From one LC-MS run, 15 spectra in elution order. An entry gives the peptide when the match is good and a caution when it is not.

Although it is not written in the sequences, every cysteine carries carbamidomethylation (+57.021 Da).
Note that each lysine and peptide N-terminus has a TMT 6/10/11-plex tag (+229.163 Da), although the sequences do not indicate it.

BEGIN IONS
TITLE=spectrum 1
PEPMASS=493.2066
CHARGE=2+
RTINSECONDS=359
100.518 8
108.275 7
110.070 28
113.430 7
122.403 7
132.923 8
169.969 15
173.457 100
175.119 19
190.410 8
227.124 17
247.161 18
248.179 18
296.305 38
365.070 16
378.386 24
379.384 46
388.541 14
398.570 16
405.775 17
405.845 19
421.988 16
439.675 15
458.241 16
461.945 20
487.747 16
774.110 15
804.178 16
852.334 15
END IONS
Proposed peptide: no confident match

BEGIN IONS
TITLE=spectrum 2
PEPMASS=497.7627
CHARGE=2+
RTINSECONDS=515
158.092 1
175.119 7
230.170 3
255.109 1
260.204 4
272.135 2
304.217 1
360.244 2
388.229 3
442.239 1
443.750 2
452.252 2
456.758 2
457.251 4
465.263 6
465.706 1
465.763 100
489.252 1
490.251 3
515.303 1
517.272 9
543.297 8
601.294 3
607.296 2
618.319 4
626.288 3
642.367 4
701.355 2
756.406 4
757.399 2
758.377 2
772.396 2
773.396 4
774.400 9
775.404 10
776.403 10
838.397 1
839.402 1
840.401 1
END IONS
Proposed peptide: M(ox)TSSAPR, medium, 65%; else none of these, very low, 35%
Identified fragments:
465.763,precursor-CH4SO++
517.272,y5+
175.119,y1+
756.406,b6-CH4SO+
618.319,y6+
230.170,tag ion
601.294,y6-NH3+
158.092,y1-NH3+
489.252,precursor-NH3++

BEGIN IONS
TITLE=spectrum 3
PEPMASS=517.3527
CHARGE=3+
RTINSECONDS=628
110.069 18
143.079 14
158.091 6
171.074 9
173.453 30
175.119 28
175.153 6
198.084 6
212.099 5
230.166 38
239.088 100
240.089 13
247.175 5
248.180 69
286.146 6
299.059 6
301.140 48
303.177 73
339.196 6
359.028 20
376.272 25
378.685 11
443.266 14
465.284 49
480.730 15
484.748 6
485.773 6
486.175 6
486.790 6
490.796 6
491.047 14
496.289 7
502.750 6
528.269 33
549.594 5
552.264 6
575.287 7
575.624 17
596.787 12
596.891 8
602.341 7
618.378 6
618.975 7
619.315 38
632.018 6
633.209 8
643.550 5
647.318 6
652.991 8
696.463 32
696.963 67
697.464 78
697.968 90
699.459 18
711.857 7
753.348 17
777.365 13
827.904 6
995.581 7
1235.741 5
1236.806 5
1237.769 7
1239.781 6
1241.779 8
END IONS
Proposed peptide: unassigned

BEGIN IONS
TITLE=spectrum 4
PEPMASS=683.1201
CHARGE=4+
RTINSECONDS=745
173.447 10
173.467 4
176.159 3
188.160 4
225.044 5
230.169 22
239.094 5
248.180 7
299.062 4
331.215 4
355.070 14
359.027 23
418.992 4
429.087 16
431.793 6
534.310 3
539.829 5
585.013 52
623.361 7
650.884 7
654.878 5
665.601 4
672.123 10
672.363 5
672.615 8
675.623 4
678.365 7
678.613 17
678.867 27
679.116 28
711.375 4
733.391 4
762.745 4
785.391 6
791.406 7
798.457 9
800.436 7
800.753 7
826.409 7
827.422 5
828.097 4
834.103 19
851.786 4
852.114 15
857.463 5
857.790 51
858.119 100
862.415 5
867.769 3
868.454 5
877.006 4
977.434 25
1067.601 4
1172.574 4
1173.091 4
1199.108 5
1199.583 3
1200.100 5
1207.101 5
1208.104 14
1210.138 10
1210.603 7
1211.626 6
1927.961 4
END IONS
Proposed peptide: TNSNSEDSKTESEKEK, medium, 65%; else none of these, very low, 35%
Identified fragments:
585.013,y9+++
679.116,precursor-NH3++++ isotope
678.867,precursor-NH3++++
977.434,b7+
230.169,tag ion
678.613,precursor-H2O++++
800.436,y15+++
623.361,y10+++
826.409,b11++
785.391,b15+++
431.793,y3++
654.878,y7++
862.415,b6+
539.829,y5++
877.006,y9++
331.215,b1+
733.391,y13+++
711.375,b9++

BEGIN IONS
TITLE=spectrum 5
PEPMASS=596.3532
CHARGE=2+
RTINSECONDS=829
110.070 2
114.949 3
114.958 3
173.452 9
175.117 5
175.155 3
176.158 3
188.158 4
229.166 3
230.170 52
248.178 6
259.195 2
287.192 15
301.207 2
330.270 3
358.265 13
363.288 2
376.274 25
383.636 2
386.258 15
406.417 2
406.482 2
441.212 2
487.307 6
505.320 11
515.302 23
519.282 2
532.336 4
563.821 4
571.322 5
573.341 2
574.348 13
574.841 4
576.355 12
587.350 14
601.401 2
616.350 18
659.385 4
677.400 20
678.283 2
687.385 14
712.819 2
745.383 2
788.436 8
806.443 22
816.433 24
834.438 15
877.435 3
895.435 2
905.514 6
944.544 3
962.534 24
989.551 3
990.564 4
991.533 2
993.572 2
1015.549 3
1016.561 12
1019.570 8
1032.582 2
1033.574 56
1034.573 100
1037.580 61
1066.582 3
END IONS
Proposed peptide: GVETAEK, fairly high, 95%
Matched intensity: 43%; Backbone bonds with an ion: 6 of 6; Residues whose order the peaks leave open: none
Identified fragments:
230.170,tag ion
376.274,y1+
816.433,b6+
515.302,b3+
806.443,y5+
677.400,y4+
616.350,b4+
386.258,b2+
287.192,b1+
587.350,precursor-H2O++
687.385,b5+
358.265,a2+
576.355,y3+
505.320,y2+
788.436,y5-H2O+
905.514,y6+
487.307,a3+
659.385,y4-H2O+
259.195,a1+

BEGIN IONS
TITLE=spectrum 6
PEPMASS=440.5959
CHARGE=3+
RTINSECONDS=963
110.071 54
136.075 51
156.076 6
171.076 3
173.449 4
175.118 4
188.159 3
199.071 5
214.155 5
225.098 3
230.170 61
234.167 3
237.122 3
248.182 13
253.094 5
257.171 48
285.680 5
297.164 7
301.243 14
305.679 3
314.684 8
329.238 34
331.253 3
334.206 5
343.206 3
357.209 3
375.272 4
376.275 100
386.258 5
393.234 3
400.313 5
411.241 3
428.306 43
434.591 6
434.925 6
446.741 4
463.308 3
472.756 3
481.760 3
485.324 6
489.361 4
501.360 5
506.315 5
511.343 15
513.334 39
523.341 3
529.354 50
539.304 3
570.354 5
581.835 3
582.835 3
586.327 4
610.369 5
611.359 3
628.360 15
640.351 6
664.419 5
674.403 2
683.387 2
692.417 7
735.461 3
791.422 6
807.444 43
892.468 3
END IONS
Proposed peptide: unassigned

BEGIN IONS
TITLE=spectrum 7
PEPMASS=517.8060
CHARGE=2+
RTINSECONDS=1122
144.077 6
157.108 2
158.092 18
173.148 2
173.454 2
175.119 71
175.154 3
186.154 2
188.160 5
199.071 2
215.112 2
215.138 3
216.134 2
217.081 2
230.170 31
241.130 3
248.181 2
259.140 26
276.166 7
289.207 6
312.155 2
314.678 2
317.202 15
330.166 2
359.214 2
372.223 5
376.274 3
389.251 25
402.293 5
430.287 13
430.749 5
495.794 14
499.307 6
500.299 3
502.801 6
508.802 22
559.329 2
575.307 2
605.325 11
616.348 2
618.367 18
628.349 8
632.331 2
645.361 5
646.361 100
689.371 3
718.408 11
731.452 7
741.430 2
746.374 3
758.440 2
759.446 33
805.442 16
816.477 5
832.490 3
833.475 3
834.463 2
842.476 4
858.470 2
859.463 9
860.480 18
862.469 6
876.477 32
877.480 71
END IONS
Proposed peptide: SLSEITR, low, 40%; else SISEITR, very low, 25%; else none of these, very low, 35%
The I/L forms fit the peaks equally well.
Identified fragments (best match):
646.361,b4+
175.119,y1+
759.446,b5+
230.170,tag ion
259.140,y2-NH3+
389.251,y3+
508.802,precursor-H2O++
158.092,y1-NH3+
618.367,a4+
317.202,b1+
430.287,b2+
718.408,y6+
605.325,y5+
628.349,b4-H2O+
731.452,a5+
276.166,y2+
289.207,a1+
499.307,b3-H2O+
402.293,a2+
372.223,y3-NH3+
842.476,b6-H2O+
215.138,internal-IT
330.166,internal-LSE
217.081,internal-SE
157.108,y1-H2O+
741.430,b5-H2O+
312.155,internal-LSE-H2O
199.071,internal-SE-H2O

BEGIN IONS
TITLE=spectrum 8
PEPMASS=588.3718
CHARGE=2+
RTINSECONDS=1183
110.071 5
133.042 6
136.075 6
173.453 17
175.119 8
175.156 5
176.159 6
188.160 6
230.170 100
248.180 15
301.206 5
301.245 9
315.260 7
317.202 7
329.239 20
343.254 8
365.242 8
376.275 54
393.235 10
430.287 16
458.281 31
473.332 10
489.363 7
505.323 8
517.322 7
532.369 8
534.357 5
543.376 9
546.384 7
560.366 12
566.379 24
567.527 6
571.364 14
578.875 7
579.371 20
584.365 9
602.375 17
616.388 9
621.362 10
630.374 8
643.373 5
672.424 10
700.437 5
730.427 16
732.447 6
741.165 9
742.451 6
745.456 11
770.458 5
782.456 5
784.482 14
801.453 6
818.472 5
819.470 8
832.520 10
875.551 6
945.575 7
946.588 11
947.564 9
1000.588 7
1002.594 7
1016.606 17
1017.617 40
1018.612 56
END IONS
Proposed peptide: unidentified

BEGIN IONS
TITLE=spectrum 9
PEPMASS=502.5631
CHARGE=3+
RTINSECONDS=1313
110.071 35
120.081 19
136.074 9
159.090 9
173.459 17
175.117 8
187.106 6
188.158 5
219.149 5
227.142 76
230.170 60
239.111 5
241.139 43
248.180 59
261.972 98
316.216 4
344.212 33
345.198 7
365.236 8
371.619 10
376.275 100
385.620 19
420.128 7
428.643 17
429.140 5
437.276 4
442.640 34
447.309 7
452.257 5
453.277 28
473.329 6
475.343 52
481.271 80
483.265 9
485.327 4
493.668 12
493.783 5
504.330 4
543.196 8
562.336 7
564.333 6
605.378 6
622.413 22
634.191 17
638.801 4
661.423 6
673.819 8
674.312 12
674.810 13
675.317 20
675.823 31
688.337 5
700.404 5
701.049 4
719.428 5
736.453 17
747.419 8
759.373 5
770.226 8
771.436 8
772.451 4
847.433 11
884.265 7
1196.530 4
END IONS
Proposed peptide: no confident match

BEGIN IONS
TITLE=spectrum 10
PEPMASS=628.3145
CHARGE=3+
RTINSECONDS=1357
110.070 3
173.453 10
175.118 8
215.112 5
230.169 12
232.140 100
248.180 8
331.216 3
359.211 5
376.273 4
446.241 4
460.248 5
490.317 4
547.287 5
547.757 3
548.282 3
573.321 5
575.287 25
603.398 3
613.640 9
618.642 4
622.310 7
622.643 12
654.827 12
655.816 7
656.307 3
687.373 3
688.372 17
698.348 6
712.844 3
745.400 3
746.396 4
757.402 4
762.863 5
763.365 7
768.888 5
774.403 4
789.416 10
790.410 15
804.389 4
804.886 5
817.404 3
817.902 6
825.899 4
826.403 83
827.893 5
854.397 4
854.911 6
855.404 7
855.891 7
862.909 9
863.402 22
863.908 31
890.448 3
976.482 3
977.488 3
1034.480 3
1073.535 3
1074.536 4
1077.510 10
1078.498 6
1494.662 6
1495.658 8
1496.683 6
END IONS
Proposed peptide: no reliable match

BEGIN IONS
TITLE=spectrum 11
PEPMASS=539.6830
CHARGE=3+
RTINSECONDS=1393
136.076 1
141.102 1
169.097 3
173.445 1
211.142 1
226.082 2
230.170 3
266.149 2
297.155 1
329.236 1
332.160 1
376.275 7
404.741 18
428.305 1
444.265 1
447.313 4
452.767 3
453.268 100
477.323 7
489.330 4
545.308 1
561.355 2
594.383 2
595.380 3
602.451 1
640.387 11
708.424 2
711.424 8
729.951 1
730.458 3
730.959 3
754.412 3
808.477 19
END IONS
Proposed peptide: VVPDFPKK, medium, 70%; else none of these, very low, 30%
Identified fragments:
640.387,b4+
376.275,y1+
489.330,y4++
230.170,tag ion
428.305,b2+
329.236,b1+

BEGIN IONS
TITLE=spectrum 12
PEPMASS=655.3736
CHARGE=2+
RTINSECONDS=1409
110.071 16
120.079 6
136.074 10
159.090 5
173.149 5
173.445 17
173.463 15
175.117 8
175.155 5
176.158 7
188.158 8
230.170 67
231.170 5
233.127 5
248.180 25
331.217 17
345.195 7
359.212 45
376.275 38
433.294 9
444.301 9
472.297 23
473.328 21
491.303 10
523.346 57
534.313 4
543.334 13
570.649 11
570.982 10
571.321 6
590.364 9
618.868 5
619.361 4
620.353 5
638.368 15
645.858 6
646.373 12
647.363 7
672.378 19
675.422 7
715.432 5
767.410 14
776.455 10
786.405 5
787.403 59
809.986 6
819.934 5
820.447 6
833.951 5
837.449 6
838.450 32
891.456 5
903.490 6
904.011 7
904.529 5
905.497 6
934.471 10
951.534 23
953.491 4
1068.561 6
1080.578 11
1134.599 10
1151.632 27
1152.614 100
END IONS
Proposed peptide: ELAEFDK, low, 45%; else LEAEFDK, very low, 20%; else none of these, very low, 35%
Two adjacent residues could be the other way round.
Identified fragments (best match):
230.170,tag ion
359.212,b1+
376.275,y1+
838.450,y5+
472.297,b2+
951.534,y6+
672.378,b4+
331.217,a1+
638.368,y3+
767.410,y4+
543.334,b3+
646.373,precursor-H2O++
934.471,b6+
491.303,y2+
444.301,a2+
820.447,y5-H2O+
120.079,immonium F

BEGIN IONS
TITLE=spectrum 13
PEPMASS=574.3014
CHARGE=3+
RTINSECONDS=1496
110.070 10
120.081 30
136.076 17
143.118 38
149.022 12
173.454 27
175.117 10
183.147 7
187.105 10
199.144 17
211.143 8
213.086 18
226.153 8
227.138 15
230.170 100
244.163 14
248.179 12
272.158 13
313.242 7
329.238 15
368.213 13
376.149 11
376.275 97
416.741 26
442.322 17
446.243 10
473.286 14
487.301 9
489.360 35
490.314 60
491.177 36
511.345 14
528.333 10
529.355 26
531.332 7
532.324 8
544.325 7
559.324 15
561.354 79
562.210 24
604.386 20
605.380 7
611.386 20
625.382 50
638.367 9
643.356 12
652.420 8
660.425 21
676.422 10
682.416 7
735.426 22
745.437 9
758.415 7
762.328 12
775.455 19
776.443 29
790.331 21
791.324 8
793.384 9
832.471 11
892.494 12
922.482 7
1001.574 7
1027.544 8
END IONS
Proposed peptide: none found

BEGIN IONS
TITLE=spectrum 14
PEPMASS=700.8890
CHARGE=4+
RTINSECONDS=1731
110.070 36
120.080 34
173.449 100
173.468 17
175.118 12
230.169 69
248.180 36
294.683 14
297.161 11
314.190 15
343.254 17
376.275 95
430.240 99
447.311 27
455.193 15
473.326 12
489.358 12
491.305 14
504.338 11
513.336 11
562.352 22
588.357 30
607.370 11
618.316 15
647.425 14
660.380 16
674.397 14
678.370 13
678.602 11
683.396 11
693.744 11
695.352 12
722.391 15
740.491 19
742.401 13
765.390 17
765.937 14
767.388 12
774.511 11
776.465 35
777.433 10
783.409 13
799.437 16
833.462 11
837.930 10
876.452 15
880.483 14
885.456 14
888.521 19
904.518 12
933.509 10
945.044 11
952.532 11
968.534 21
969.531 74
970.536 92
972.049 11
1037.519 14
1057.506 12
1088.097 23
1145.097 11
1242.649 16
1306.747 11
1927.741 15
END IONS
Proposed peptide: ECVFFLGVNQRPLIVGDNHK, fairly high, 90%
Matched intensity: 25%; Backbone bonds with an ion: 9 of 19; Residues whose order the peaks leave open: E1-V3, G7-V15
Identified fragments:
376.275,y1+
230.169,tag ion
110.070,immonium H
120.080,immonium F
888.521,y14++
765.390,b4+
799.437,y5+
618.316,b3+
314.190,y3++
880.483,y6-H2O+
742.401,y4+
513.336,y2+
945.044,y15++

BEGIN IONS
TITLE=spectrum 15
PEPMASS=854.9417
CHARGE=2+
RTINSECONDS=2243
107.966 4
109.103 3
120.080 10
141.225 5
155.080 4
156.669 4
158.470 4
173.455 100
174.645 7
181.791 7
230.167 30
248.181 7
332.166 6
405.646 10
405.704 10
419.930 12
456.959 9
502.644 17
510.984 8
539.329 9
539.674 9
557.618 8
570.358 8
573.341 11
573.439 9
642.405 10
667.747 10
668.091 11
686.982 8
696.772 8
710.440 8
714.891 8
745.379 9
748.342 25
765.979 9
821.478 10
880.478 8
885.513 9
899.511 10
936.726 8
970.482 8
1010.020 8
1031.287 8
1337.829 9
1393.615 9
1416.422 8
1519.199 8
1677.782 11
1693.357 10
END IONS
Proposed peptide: no reliable match

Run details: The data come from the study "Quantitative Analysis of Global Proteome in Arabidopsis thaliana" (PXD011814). The sample originates from Arabidopsis thaliana. Experimental condition: material: seedling. For digestion, trypsin was used. The peptide ions were fragmented by HCD; the mass spectrometer was Q Exactive.